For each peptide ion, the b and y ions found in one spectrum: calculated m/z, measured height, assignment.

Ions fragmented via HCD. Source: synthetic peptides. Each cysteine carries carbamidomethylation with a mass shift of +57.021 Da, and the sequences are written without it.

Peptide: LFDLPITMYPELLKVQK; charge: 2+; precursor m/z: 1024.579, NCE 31
(147.1128 2) y1
(261.1598 12) b2
(275.1714 4) y2
(374.2398 6) y3
(376.1867 100) b3
(489.2708 7) b4
(502.3347 10) y4
(586.3235 8) b5
(615.4188 5) y5
(675.3785 3) y11++
(699.4076 2) b6
(728.5029 3) y6
(780.4469 22) y13++
(836.9890 4) y14++
(931.4957 2) b8
(954.5983 39) y8
(1094.5591 1) b9
(1117.6616 19) y9
(1248.7020 9) y10
(1349.7498 13) y11
(1462.8337 3) y12
(1559.8866 24) y13

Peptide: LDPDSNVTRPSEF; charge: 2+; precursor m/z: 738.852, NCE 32
(166.0863 9) y1
(229.1183 16) b2
(295.1288 3) y2
(382.1609 3) y3
(479.2137 35) y4
(624.7964 100) y11++
(635.3148 23) y5
(642.2729 2) b6
(682.3099 3) y12++
(736.3624 75) y6
(741.3414 3) b7
(835.4308 27) y7
(949.4738 25) y8
(998.4902 8) b9
(1036.5059 54) y9
(1151.5327 39) y10
(1248.5854 32) y11
(1363.6124 3) y12

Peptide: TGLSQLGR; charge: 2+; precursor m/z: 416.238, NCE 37
(159.0764 26) b2
(175.1190 16) y1
(232.1404 15) y2
(272.1605 3) b3
(345.2245 21) y3
(473.2831 18) y4
(560.3151 100) y5
(673.3992 17) y6
(730.4206 19) y7

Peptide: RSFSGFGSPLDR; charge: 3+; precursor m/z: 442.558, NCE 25
(175.1190 9) y1
(250.6450 67) y4++
(290.1459 5) y2
(294.1610 8) y5++
(341.6690 5) b6++
(370.1797 5) b7++
(391.2088 3) b3
(403.2299 14) y3
(413.6957 3) b8++
(478.2408 5) b4
(500.2827 100) y4
(535.2623 95) b5
(587.3148 14) y5
(644.3362 45) y6
(682.3307 26) b6
(739.3522 41) b7
(791.4046 2) y7
(826.3842 15) b8

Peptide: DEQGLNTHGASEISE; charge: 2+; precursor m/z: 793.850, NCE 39
(148.0604 72) y1
(235.0925 100) y2
(245.0768 41) b2
(348.1765 2) y3
(373.1354 12) b3
(415.1880 1) y8++
(430.1569 24) b4
(543.2409 4) b5
(635.2883 3) y6
(657.2839 2) b6
(692.3098 2) y7
(758.3315 4) b7
(829.3687 4) y8
(895.3904 8) b8
(952.4119 10) b9
(1023.4490 8) b10
(1044.4592 1) y10
(1110.4811 5) b11
(1214.5648 2) y12
(1239.5237 8) b12

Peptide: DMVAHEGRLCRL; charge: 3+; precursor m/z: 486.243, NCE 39
(132.1019 23) y1
(247.0747 44) b2
(288.2030 3) y2
(346.1431 5) b3
(387.7238 24) y6++
(448.2337 9) y3
(452.2451 22) y7++
(520.7745 38) y8++
(556.2931 100) y9++
(561.3177 8) y4
(605.8273 71) y10++
(671.3475 2) y11++
(903.4829 2) y7

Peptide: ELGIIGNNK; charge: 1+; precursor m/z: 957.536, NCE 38
(147.1128 12) y1
(243.1339 26) b2
(261.1557 42) y2
(300.1554 100) b3
(375.1987 20) y3
(413.2395 18) b4
(432.2201 67) y4
(545.3042 35) y5
(715.4097 12) y7